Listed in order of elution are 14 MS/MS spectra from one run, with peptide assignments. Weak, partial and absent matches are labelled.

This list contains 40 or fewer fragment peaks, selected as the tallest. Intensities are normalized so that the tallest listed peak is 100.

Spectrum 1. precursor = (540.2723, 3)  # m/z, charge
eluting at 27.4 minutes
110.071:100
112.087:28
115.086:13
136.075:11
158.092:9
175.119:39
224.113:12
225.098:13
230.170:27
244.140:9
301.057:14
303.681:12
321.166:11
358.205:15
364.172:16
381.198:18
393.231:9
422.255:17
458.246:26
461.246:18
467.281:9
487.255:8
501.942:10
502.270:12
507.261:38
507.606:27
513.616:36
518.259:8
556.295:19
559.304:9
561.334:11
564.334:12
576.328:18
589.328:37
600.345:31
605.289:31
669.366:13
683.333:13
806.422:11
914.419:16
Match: (tmt)-SGGQRHS(ph)PLSQR
ID confidence: probable, 90%
Modified residues: a TMT 6/10/11-plex tag on the N-terminus and phosphorylation on S7
Molecular formula: C60[13C]4H109N23[15N]O23P
Calculated mass: 1617.7940 Da
Species: Homo sapiens
Peak assignments: 110.071 imm H; 112.087 imm R-NH3; 158.092 y1-NH3+; 175.119 y1+; 230.170 whole tag; 358.205 b5++; 461.246 b7-H3PO4++; 507.606 parent-H3PO4+++; 559.304 b4+; 600.345 y5+; 669.366 y6-H3PO4+; 806.422 y7-H3PO4+

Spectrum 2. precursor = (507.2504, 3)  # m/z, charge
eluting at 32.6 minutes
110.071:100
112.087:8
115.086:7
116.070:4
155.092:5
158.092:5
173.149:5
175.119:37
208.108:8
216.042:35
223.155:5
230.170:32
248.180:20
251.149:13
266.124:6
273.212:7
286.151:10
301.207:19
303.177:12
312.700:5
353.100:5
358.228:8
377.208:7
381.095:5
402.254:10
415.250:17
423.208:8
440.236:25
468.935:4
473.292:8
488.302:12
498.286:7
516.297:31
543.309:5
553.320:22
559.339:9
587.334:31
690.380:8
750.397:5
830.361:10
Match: (tmt)-ANTAY(ph)HLHQR
ID confidence: secure, 99%
Modified residues: a TMT 6/10/11-plex tag on the N-terminus and phosphorylation on Y5
Molecular formula: C60[13C]4H100N20[15N]O20P
Calculated mass: 1518.7296 Da
Species: Homo sapiens
Peak assignments: 110.071 imm H; 112.087 imm R-NH3; 158.092 y1-NH3+; 175.119 y1+; 216.042 imm Y(ph); 223.155 internal HL-CO; 230.170 whole tag; 251.149 internal HL; 266.124 internal HQ; 273.212 a1+; 286.151 y2-NH3+; 301.207 b1+; 303.177 y2+; 353.100 internal Y(ph)H-CO; 381.095 internal Y(ph)H; 415.250 b2+; 423.208 y3-NH3+; 440.236 y3+; 488.302 a3+; 498.286 b3-H2O+; 516.297 b3+; 553.320 y4+; 559.339 a4+; 587.334 b4+; 690.380 y5+; 830.361 b5+

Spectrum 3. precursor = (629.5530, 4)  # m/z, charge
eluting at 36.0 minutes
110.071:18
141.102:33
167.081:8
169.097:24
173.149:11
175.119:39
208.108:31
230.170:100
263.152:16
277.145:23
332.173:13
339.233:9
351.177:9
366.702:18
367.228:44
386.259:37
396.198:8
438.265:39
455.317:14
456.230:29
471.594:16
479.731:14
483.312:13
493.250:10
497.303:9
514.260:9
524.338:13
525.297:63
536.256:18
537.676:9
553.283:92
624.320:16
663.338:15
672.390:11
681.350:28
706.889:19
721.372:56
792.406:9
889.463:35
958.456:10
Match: (tmt)-HASSS(ph)PES(ph)PK(tmt)PAPAPGSHR
ID confidence: favoured, 75%
Other candidates: (tmt)-HASS(ph)SPES(ph)PK(tmt)PAPAPGSHR (outside chance, 20%)
Species: Homo sapiens
Peak assignments (first sequence): 110.071 imm H; 141.102 internal PA-CO; 169.097 internal PA; 175.119 y1+; 230.170 whole tag; 263.152 b3++; 277.145 y5++; 339.233 a1+; 367.228 b1+; 438.265 b2+; 455.317 internal PK(tmt); 456.230 y4+; 497.303 a3+; 525.297 b3+; 536.256 y5-NH3+; 553.283 y5+; 624.320 y6+; 672.390 y11++; 681.350 b5-H3PO4+; 721.372 y7+; 792.406 y8+; 889.463 y9+

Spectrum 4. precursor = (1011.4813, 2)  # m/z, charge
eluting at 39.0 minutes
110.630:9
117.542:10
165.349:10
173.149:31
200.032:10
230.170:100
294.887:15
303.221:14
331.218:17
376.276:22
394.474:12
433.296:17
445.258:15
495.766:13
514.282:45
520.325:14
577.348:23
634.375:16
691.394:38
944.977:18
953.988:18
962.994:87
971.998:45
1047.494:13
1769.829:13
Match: (tmt)-TNS(ph)TGGSSGSSVGGGSGK(tmt)
ID confidence: probable, 85%
Other candidates: (tmt)-TNST(ph)GGSSGSSVGGGSGK(tmt) (outside chance, 5%)
Modified residues: a TMT 6/10/11-plex tag on the N-terminus, phosphorylation on S3 and a TMT 6/10/11-plex tag on K18
Molecular formula: C71[13C]8H135N22[15N]2O35P
Calculated mass: 2020.9468 Da
Species: Homo sapiens
Peak assignments (first sequence): 230.170 whole tag; 303.221 a1+; 331.218 b1+; 376.276 y1+; 433.296 y2+; 445.258 b2+; 514.282 b3-H3PO4+; 520.325 y3+; 577.348 y4+; 634.375 y5+; 691.394 y6+; 1047.494 b10-H3PO4+

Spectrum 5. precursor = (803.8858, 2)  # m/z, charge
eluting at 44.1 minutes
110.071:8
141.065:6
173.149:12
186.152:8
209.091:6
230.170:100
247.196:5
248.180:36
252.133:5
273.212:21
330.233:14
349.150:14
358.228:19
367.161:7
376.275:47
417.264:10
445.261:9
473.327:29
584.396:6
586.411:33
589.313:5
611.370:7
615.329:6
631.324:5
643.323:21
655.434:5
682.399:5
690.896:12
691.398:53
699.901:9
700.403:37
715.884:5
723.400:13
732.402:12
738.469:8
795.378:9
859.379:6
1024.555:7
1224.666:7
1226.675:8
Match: (tmt)-QSM(ox)DM(ox)S(ph)PIK(tmt)
ID confidence: secure, 98%
Modified residues: a TMT 6/10/11-plex tag on the N-terminus, oxidation on M3, oxidation on M5, phosphorylation on S6 and a TMT 6/10/11-plex tag on K9
Molecular formula: C58[13C]8H114N13[15N]2O24PS2
Calculated mass: 1605.7549 Da
Species: Homo sapiens
Peak assignments: 230.170 whole tag; 330.233 a1+; 358.228 b1+; 376.275 y1+; 417.264 a2+; 445.261 b2+; 586.411 y3+; 643.323 b4-CH4SO+; 655.434 y4-H3PO4+; 795.378 parent-NH3++

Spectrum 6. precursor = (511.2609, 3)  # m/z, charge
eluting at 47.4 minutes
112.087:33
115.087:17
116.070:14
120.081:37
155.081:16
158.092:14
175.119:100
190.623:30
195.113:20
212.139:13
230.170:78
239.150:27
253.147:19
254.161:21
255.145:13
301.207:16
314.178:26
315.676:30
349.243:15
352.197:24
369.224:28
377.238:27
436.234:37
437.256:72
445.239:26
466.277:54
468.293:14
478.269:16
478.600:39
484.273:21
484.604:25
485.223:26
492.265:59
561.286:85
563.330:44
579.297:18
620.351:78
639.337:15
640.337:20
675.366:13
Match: (tmt)-FDS(ph)PRGPPPPR
ID confidence: secure, 99%
Modified residues: a TMT 6/10/11-plex tag on the N-terminus and phosphorylation on S3
Molecular formula: C63[13C]4H104N18[15N]O20P
Calculated mass: 1530.7547 Da
Species: Homo sapiens
Peak assignments: 112.087 imm R-NH3; 120.081 imm F; 155.081 internal GP; 158.092 y1-NH3+; 175.119 y1+; 195.113 internal PP; 230.170 whole tag; 254.161 y2-H2O+; 255.145 y2-NH3+; 349.243 a1+; 352.197 y3-NH3+; 369.224 y3+; 377.238 b1+; 436.234 b6-H3PO4++; 437.256 y8++; 466.277 y4+; 478.600 parent-H3PO4+++; 485.223 b6++; 492.265 b2+; 561.286 b3-H3PO4+; 563.330 y5+; 620.351 y6+

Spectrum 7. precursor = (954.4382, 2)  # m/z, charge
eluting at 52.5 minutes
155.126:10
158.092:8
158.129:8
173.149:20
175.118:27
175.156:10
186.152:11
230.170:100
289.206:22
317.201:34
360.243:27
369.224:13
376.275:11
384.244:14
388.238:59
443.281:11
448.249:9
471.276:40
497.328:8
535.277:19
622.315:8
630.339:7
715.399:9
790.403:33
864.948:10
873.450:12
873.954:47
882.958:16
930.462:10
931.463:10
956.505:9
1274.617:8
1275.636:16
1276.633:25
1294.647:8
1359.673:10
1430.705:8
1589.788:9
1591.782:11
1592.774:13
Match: (tmt)-SAM(ox)PFTAS(ph)PASSTTAR
ID confidence: probable, 90%
Other candidates: (tmt)-SAM(ox)PFT(ph)ASPASSTTAR (outside chance, 5%)
Modified residues: a TMT 6/10/11-plex tag on the N-terminus, oxidation on M3 and phosphorylation on S8
Molecular formula: C74[13C]4H128N20[15N]O30PS
Calculated mass: 1906.8699 Da
Species: Homo sapiens
Peak assignments (first sequence): 158.092 y1-NH3+; 175.118 y1+; 230.170 whole tag; 289.206 a1+; 317.201 b1+; 360.243 a2+; 388.238 b2+; 448.249 y4+; 471.276 b3-CH4SO+; 535.277 b3+; 622.315 y6+; 715.399 b5-CH4SO+; 790.403 y8+; 930.462 y10-H3PO4+; 931.463 y10-H3PO4+ isotope

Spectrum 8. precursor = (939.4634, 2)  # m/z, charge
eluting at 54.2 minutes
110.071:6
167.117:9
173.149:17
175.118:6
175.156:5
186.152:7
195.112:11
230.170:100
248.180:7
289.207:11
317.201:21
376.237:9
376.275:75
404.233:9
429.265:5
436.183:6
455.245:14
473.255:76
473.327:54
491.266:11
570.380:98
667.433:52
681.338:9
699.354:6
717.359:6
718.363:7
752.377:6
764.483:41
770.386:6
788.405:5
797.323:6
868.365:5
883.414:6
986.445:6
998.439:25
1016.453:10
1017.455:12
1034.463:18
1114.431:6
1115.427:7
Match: (tmt)-SSS(ph)PEAMDPPPPK(tmt)
ID confidence: secure, 98%
Modified residues: a TMT 6/10/11-plex tag on the N-terminus, phosphorylation on S3 and a TMT 6/10/11-plex tag on K13
Molecular formula: C73[13C]8H131N16[15N]2O28PS
Calculated mass: 1876.9048 Da
Species: Homo sapiens
Peak assignments: 167.117 internal PP-CO; 195.112 internal PP; 230.170 whole tag; 289.207 a1+; 317.201 b1+; 376.237 a2+; 376.275 y1+; 404.233 b2+; 473.255 b3-H3PO4+; 473.327 y2+; 570.380 y3+; 667.433 y4+; 699.354 b5-H3PO4+; 764.483 y5+; 770.386 b6-H3PO4+; 797.323 b5+; 868.365 b6+; 1016.453 b8-H3PO4+; 1017.455 b8-H3PO4+ isotope; 1114.431 b8+; 1115.427 b8+ isotope

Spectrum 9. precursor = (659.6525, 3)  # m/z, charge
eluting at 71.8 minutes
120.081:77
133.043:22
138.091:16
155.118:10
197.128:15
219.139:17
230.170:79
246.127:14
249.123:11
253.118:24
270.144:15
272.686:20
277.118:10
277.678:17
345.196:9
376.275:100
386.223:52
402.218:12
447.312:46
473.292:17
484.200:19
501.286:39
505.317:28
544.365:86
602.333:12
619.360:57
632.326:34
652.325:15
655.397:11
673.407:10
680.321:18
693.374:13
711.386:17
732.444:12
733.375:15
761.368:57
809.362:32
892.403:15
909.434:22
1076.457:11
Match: (tmt)-SS(ph)PVEFEC(cam)INEK(tmt)
ID confidence: probable, 90%
Other candidates: (tmt)-S(ph)SPVEFEC(cam)INEK(tmt) (outside chance, 10%)
Modified residues: a TMT 6/10/11-plex tag on the N-terminus, phosphorylation on S2, carbamidomethylation on C8 and a TMT 6/10/11-plex tag on K12
Molecular formula: C77[13C]8H136N17[15N]2O30PS
Calculated mass: 1975.9368 Da
Species: Homo sapiens
Peak assignments (first sequence): 120.081 imm F; 133.043 imm C(cam); 230.170 whole tag; 376.275 y1+; 386.223 b2-H3PO4+; 484.200 b2+; 505.317 y2+; 602.333 y3-NH3+; 619.360 y3+; 652.325 a4+; 680.321 b4+; 711.386 b5-H3PO4+; 732.444 y4+; 809.362 b5+

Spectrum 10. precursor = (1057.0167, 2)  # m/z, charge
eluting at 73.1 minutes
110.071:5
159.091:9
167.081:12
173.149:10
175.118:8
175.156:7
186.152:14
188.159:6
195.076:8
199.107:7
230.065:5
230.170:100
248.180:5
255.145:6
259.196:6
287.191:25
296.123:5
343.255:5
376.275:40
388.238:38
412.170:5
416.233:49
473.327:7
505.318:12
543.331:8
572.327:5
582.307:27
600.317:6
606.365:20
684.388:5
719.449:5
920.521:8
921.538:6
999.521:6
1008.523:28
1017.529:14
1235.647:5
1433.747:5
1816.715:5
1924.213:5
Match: (tmt)-GEPS(ph)PTWESNITEK(tmt)
ID confidence: probable, 85%
Other candidates: (tmt)-GEPSPT(ph)WESNITEK(tmt) (outside chance, 15%)
Modified residues: a TMT 6/10/11-plex tag on the N-terminus, phosphorylation on S4 and a TMT 6/10/11-plex tag on K14
Molecular formula: C84[13C]8H144N19[15N]2O33P
Calculated mass: 2112.0182 Da
Species: Homo sapiens
Peak assignments (first sequence): 159.091 imm W; 199.107 internal PT; 230.170 whole tag; 259.196 a1+; 287.191 b1+; 376.275 y1+; 388.238 a2+; 416.233 b2+; 505.318 y2+; 582.307 b4-H3PO4+; 606.365 y3+; 719.449 y4+; 920.521 y6+; 1235.647 y8+; 1433.747 y10+

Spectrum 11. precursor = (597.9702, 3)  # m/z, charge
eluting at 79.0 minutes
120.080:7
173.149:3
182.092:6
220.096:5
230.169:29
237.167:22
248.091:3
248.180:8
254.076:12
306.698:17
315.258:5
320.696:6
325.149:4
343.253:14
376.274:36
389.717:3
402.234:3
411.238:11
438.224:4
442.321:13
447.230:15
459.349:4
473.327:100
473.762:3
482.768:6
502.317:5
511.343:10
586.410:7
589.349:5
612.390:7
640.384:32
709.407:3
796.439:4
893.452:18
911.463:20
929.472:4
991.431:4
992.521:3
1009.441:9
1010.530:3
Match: (tmt)-LVS(ph)ESS(ph)DVLPK(tmt)
ID confidence: favoured, 65%
Other candidates: (tmt)-LVS(ph)ES(ph)SDVLPK(tmt) (outside chance, 30%)
Species: Homo sapiens
Peak assignments (first sequence): 230.169 whole tag; 237.167 y2++; 315.258 a1+; 343.253 b1+; 376.274 y1+; 442.321 b2+; 473.327 y2+; 511.343 b3-H3PO4+; 586.410 y3+; 640.384 b4-H3PO4+; 1009.441 b7-H3PO4+

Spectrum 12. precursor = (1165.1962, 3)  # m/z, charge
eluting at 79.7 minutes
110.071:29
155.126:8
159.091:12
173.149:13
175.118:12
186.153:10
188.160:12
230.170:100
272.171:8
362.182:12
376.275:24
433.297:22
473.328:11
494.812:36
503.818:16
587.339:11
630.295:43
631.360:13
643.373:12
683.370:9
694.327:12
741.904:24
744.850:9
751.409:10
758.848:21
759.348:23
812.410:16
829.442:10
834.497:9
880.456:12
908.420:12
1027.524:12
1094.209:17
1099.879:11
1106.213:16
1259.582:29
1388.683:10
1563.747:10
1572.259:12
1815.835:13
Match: (tmt)-GRAEGEWEDQEALDYFS(ph)DK(tmt)ES(ph)GK(tmt)
ID confidence: uncertain, 40%
Other candidates: (tmt)-GRAEGEWEDQEALDY(ph)FSDK(tmt)ES(ph)GK(tmt) (outside chance, 30%); (tmt)-GRAEGEWEDQEALDY(ph)FS(ph)DK(tmt)ESGK(tmt) (outside chance, 15%)
Species: Homo sapiens
Peak assignments (first sequence): 159.091 imm W; 230.170 whole tag; 376.275 y1+; 433.297 y2+; 494.812 y5-H3PO4++; 630.295 b9++; 631.360 y4-H3PO4+; 643.373 b4+; 683.370 b5-NH3+; 694.327 b10++; 758.848 b11++; 759.348 b11++ isotope; 812.410 b6-NH3+; 829.442 b6+; 908.420 b14++; 1259.582 b9+; 1815.835 b14+

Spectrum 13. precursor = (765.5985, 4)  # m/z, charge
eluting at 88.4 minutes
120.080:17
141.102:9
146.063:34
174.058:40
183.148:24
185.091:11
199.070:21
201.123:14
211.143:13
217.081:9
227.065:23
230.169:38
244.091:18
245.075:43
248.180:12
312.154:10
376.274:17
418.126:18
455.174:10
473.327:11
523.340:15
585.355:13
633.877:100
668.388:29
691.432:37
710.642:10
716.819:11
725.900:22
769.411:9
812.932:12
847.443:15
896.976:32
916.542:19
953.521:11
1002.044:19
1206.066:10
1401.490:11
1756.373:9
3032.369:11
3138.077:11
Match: (ac)-MEDLDQS(ph)PLVSSSDS(ph)PPRPQPAFK(tmt)
ID confidence: favoured, 75%
Other candidates: (ac)-MEDLDQSPLVS(ph)SSDS(ph)PPRPQPAFK(tmt) (outside chance, 20%)
Species: Homo sapiens
Peak assignments (first sequence): 120.080 imm F; 146.063 a1+; 174.058 b1+; 183.148 internal PL-CO; 211.143 internal PL; 217.081 internal ED-CO; 227.065 internal ED-H2O; 230.169 whole tag; 244.091 internal DQ; 245.075 internal ED; 376.274 y1+; 418.126 b3+; 523.340 y2+; 585.355 y8++; 633.877 y9++; 668.388 y10-H3PO4++; 691.432 y4+; 725.900 y11-H3PO4++; 769.411 y12-H3PO4++; 812.932 y13-H3PO4++; 916.542 y6+

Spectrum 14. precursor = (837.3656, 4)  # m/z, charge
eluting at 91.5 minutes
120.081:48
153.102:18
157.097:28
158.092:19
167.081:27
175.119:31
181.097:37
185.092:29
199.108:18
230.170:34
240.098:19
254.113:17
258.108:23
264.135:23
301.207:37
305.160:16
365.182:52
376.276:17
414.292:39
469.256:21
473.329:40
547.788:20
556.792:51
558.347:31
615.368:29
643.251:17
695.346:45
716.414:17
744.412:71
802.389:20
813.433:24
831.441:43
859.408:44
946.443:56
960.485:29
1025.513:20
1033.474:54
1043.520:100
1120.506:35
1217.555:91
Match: (tmt)-AIGSGESET(ph)PPST(ph)PTAQEPSSSGGFEFFR
ID confidence: uncertain, 60%
Other candidates: (tmt)-AIGSGESET(ph)PPS(ph)TPTAQEPSSSGGFEFFR (outside chance, 20%); (tmt)-AIGSGESET(ph)PPSTPT(ph)AQEPSSSGGFEFFR (outside chance, 10%)
Species: Homo sapiens
Peak assignments (first sequence): 120.081 imm F; 157.097 internal PS-CO; 158.092 y1-NH3+; 167.081 internal PS-H2O; 175.119 y1+; 181.097 internal PT-H2O; 185.092 internal PS; 199.108 internal PT; 230.170 whole tag; 240.098 internal QE-H2O; 258.108 internal QE; 301.207 b1+; 305.160 y2-NH3+; 414.292 b2+; 469.256 y3+; 558.347 b4+; 615.368 b5+; 716.414 a6+; 744.412 b6+; 802.389 y6+; 813.433 b7-H2O+; 831.441 b7+; 859.408 y7+; 946.443 y8+; 960.485 b8+; 1033.474 y9+; 1043.520 b9-H3PO4+; 1120.506 y10+; 1217.555 y11+

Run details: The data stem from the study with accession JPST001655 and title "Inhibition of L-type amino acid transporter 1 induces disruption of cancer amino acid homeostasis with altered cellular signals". Species of origin: Homo sapiens. Recorded for this sample: material: biliary tract cancer cells; strain: KKU-100; time: 15 min; extract: Fe(III)-IMAC phosphopeptide enrichment. enzyme=trypsin. Instrument = Q Exactive.